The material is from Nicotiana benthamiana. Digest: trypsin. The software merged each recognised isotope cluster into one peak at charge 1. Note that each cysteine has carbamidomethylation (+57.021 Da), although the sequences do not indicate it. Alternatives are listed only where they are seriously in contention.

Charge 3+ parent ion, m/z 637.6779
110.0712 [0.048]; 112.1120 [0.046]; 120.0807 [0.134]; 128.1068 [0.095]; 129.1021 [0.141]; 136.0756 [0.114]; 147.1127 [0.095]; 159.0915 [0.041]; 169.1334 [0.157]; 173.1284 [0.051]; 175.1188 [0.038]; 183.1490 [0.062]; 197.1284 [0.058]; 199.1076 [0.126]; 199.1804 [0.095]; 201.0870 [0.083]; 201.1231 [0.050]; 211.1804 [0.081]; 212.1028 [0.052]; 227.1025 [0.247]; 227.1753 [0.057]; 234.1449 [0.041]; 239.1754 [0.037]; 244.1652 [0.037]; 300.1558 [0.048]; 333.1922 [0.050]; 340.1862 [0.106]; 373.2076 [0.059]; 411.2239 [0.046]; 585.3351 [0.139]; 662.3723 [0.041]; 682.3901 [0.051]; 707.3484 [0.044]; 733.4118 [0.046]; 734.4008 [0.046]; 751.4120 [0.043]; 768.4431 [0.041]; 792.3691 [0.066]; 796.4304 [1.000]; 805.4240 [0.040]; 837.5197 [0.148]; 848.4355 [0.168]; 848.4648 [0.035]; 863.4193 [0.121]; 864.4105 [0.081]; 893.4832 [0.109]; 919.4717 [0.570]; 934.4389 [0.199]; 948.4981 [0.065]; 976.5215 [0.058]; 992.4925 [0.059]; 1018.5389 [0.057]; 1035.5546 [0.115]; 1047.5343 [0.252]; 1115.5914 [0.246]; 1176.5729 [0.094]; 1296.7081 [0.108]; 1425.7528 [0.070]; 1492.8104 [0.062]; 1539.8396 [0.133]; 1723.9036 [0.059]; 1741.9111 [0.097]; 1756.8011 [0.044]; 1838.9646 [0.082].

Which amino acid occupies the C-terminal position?
Lysine, K.

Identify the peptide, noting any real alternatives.
LRLDSPNPVADAESIVSK, 99%

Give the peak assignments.
y1-H2O+ at 129.1021, y1+ at 147.1127, y2+ at 234.1449, b5+ at 585.3351, y6+ at 662.3723, b6+ at 682.3901, y7+ at 733.4118, b7+ at 796.4304, y8+ at 848.4355, b8+ at 893.4832, y9+ at 919.4717, y10+ at 1018.5389, y11+ at 1115.5914

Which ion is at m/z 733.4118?
The peak at m/z 733.4118 is the ion y7+, which here means the last 7 residues (AESIVSK), charge 1+.

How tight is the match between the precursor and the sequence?
theoretical_mz=637.6776; error=+0.5 ppm.

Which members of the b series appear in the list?
b5, b6, b7 and b8.

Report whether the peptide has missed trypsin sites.
After R2; 1 in total.